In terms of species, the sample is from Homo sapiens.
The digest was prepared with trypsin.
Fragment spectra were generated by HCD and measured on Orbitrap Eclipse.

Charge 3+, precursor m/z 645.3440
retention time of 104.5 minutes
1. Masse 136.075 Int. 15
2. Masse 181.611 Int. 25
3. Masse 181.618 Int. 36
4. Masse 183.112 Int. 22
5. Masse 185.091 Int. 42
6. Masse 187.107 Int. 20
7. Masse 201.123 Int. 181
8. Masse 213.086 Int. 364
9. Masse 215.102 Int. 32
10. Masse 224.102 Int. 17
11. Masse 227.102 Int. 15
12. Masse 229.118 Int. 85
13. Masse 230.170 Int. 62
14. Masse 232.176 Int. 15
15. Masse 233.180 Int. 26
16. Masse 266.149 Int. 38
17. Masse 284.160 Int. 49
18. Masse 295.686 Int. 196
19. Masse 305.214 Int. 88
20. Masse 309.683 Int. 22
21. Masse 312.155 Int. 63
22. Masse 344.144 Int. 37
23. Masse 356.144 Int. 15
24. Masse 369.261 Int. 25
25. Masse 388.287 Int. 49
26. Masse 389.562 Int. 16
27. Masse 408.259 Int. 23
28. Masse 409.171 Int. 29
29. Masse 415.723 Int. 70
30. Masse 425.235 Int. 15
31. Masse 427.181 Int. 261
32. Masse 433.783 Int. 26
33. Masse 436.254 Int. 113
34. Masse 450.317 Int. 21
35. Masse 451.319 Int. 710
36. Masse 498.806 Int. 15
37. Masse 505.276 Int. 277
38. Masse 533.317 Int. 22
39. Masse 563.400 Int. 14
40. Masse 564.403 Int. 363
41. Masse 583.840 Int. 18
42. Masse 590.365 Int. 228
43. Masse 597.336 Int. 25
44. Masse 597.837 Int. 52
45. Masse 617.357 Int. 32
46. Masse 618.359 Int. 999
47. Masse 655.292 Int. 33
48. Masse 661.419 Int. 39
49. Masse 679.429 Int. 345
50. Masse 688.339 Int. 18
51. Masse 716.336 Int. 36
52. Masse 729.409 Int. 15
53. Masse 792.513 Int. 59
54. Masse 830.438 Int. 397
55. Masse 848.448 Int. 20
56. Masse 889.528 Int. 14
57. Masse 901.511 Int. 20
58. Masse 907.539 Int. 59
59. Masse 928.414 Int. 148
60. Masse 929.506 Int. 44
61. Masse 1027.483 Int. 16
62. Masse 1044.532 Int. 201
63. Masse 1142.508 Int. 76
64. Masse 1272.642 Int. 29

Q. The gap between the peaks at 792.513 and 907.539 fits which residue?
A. Gap of 115.026 observed, consistent with residue mass 115.027 for aspartate (D).

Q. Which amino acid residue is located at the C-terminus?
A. The residue is lysine (K).

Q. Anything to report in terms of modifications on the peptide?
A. Yes. To report: a TMTpro tag on the N-terminus, phosphorylation on S2 and a TMTpro tag on K11.

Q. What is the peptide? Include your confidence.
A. (tmtpro)-MS(ph)LPDVDLDLK(tmtpro) (near certain)

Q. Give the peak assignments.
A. 185.091 (int(PD-CO)), 187.107 (int(DV-CO)), 201.123 (int(DL-CO)), 213.086 (int(PD)), 215.102 (int(DV)), 229.118 (int(DL)), 305.214 (whole tag), 312.155 (int(PDV)), 344.144 (int(DLD)), 408.259 (a1), 427.181 (int(PDVD)), 436.254 (b1), 451.319 (y1), 505.276 (b2-H3PO4), 564.403 (y2), 618.359 (b3-H3PO4), 655.292 (int(PDVDLD)), 661.419 (y3-H2O), 679.429 (y3), 688.339 (a3), 716.336 (b3), 792.513 (y4), 830.438 (b5-H3PO4), 889.528 (y5-H2O), 907.539 (y5), 928.414 (b5), 929.506 (b6-H3PO4), 1027.483 (b6), 1044.532 (b7-H3PO4), 1142.508 (b7), 1272.642 (b9-H3PO4)

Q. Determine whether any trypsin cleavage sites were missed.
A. It has none.

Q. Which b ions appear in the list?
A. b1, b3, b5, b6 and b7.

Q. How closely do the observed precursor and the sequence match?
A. By calculation the m/z is 645.3449, which means an error of -1.4 ppm.